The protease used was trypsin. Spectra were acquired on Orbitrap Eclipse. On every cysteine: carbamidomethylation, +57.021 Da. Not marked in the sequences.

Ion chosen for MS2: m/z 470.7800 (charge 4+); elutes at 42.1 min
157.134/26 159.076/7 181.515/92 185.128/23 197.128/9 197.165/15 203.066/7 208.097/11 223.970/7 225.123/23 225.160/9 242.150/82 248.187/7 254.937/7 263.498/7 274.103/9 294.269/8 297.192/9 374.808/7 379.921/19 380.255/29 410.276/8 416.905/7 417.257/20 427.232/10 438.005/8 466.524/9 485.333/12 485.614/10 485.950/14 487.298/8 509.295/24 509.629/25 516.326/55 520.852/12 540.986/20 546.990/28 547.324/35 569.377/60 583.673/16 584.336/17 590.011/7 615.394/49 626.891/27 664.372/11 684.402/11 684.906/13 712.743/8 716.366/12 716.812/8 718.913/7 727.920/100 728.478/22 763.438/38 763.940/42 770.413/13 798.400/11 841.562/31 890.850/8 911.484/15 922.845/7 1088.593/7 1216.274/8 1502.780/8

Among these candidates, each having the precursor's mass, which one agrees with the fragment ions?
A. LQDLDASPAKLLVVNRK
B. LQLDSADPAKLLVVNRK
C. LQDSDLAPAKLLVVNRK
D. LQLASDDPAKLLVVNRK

Option D, LQLASDDPAKLLVVNRK.

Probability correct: 99%
Marked peaks:
417.257 → y3
516.326 → y4
615.394 → y5
728.478 → y6
841.562 → y7
485.333 → y8 2+
520.852 → y9 2+
569.377 → y10 2+
379.921 → y10 3+
626.891 → y11 2+
684.402 → y12 2+
727.920 → y13 2+
485.614 → y13 3+
763.438 → y14 2+
509.295 → y14 3+
546.990 → y15 3+
242.150 → b2
718.913 → y13-H2O 2+
225.123 → b2-NH3
466.524 → precursor-NH3 4+
157.134 → int LA-CO
159.076 → int AS
185.128 → int LA
203.066 → int SD
274.103 → int ASD
297.192 → int PAK
410.276 → int PAKL
485.950 → y13 3+ M+1
509.629 → y14 3+ M+1
547.324 → y15 3+ M+1
684.906 → y12 2+ M+1
763.940 → y14 2+ M+1